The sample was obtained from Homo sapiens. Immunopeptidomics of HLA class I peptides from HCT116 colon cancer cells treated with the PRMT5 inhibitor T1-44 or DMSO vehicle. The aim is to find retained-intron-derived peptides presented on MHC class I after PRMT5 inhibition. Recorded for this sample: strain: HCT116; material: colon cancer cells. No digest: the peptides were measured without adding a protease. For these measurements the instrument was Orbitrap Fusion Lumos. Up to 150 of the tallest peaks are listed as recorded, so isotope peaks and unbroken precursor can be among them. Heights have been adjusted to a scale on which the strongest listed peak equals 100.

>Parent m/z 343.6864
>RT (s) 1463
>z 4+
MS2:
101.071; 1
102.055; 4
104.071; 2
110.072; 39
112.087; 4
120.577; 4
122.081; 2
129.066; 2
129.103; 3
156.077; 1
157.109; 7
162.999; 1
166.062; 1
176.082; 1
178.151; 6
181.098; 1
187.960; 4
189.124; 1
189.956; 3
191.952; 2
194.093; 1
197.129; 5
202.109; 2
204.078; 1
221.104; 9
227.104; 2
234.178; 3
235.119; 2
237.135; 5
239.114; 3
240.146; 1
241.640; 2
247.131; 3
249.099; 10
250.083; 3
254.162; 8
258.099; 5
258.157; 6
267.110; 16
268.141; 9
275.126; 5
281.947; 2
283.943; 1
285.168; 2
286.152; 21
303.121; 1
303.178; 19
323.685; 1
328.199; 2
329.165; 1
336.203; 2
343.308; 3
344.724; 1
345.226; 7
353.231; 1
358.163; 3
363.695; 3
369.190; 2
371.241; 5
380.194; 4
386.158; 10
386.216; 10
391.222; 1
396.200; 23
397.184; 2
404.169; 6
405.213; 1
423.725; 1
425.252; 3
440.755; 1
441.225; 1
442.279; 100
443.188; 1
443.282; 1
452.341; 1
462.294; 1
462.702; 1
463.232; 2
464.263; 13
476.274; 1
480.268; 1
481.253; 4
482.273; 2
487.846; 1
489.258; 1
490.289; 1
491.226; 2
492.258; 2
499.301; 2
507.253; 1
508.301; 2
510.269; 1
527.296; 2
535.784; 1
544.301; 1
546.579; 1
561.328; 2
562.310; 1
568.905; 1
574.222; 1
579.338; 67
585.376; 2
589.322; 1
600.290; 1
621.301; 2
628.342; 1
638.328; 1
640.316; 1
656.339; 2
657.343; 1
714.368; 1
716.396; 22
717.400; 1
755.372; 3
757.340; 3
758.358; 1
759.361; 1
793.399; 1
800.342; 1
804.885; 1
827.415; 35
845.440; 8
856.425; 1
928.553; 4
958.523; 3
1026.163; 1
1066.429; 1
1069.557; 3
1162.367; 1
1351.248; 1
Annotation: 189.124 -> y2, 442.279 -> y4, 579.338 -> y5, 716.396 -> y6, 845.440 -> y7, 958.523 -> y8, 286.152 -> b2, 527.296 -> b4, 656.339 -> b5, 793.399 -> b6, 328.199 -> y3-NH3, 425.252 -> y4-NH3, 562.310 -> y5-NH3, 1069.557 -> y9-NH3, 268.141 -> b2-H2O, 396.200 -> b3-H2O, 397.184 -> b3-NH3, 510.269 -> b4-NH3, 638.328 -> b5-H2O, 258.157 -> a2, 386.216 -> a3, 499.301 -> a4, 628.342 -> a5, 235.119 -> internal HP, 239.114 -> internal EH-CO, 247.131 -> internal HH-CO, 249.099 -> internal EH-H2O, 254.162 -> internal PR, 267.110 -> internal EH, 275.126 -> internal HH, 353.231 -> internal PRV, 380.194 -> internal IEH, 386.158 -> internal EHH-H2O, 391.222 -> internal HPR, 404.169 -> internal EHH, 490.289 -> internal HPRV, 101.071 -> Imm-Q, 102.055 -> Imm-E, 110.072 -> Imm-H, 112.087 -> Imm-R-NH3, 443.282 -> y4 isotope, 657.343 -> b5 isotope, 717.400 -> y6 isotope
Potential peptides:
1. REQIEHHPRVA 99%
PTMs: none; Chemical formula: C58H94N22O17; Error: -0.2 ppm; Matched intensity: 64%; Source protein: Kinesin-like protein KIF15 (KIF15, Q9NS87); Protein's organism: Homo sapiens; Neutral mass: 1370.716 Da; Order taken from the database: R1-E2, P8-R9, V10-A11